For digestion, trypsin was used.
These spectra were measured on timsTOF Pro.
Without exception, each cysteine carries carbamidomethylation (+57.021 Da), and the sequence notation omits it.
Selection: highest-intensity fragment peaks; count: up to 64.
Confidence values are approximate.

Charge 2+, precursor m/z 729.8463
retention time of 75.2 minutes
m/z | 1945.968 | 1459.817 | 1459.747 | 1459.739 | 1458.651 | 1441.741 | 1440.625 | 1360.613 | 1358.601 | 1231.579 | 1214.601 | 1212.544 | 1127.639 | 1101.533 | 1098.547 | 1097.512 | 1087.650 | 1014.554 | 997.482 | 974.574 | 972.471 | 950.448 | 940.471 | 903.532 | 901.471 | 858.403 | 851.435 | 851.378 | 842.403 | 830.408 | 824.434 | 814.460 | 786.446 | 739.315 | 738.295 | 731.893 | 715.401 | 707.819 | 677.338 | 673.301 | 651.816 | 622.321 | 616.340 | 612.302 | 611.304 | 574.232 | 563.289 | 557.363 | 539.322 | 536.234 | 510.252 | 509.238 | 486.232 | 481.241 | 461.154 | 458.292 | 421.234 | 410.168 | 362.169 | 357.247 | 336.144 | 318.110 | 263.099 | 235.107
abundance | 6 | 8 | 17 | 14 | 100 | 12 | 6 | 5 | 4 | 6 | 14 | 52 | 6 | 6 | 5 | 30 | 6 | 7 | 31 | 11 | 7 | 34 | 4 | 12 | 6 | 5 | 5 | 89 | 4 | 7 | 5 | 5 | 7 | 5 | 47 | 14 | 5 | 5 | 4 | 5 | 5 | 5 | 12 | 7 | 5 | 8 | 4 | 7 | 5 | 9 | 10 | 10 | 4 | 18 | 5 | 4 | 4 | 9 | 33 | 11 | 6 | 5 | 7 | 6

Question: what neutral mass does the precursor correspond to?
1457.678 Da, where the mass equals 2 times (m/z − 1.00728).

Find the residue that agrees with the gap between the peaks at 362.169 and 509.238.
The gap is 147.069, which matches phenylalanine (F), residue mass 147.068.

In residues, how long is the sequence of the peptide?
Length: 12 residues.

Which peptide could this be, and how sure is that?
{"VFDFVLSDEEMK": "99%"}

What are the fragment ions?
y4 (536.234) | y6 (738.295) | y7 (851.378) | y8 (950.448) | y9 (1097.512) | y10 (1212.544) | b3 (362.169) | b4 (509.238) | a4 (481.241) | FDF internal (410.168)
Apparently also in the isolation window: LTSALAAQFSIPIK/2 at m/z 730.43, with y3 (357.247) | y5 (557.363) | y8 (903.532) | y10 (1087.650)